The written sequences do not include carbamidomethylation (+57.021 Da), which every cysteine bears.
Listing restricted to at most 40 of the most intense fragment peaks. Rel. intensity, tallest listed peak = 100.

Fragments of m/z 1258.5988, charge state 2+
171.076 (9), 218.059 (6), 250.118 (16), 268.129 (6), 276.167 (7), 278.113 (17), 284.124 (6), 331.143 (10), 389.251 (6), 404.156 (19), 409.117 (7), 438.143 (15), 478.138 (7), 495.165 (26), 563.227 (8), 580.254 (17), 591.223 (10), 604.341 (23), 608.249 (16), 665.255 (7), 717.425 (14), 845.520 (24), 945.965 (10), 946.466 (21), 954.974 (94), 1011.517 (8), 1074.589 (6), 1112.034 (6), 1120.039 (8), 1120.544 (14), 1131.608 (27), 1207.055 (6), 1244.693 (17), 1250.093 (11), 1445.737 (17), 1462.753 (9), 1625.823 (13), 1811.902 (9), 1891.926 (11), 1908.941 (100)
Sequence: NYCGLPGEYW(+31.99)LGNDKISQLTR, probability 90%
Mods: dioxidation on W10
Formula: C110H166N30O36S
Theoretical neutral mass: 2515.1802 Da
Precursor error: +1.1 ppm
Matched intensity: 91%
Cleavages seen: 15 of 20
From protein: Fibrinogen beta chain (FGB, P02675)
Precursor neutral mass: 2515.183 Da
Residues the ladder does not order: N1-Y2, G7-E8, N13-D14, S17-Q18, T20-R21
Fragment assignments: internal CG at 218.059, a2 at 250.118, y2 at 276.167, b2 at 278.113, internal PGE at 284.124, internal CGL at 331.143, y3 at 389.251, b3 at 438.143, b4-NH3 at 478.138, b4 at 495.165, a5 at 580.254, b5-NH3 at 591.223, y5 at 604.341, b5 at 608.249, internal PGEYW(+31.99) at 665.255, y6 at 717.425, y7 at 845.520, y16-H2O²⁺ at 945.965, y16-NH3²⁺ at 946.466, y16²⁺ at 954.974, y17²⁺ at 1011.517, y9 at 1074.589, y19²⁺ at 1120.039, y19²⁺ isotope at 1120.544, y10 at 1131.608, y11 at 1244.693, precursor-NH3²⁺ at 1250.093, y12-NH3 at 1445.737, y12 at 1462.753, y13 at 1625.823, y15 at 1811.902, y16-NH3 at 1891.926, y16 at 1908.941

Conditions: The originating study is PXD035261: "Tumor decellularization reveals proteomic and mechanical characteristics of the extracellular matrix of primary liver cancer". Organism of origin: Homo sapiens. Peptides were produced with trypsin as the protease. These are HCD spectra acquired on Orbitrap Fusion Lumos.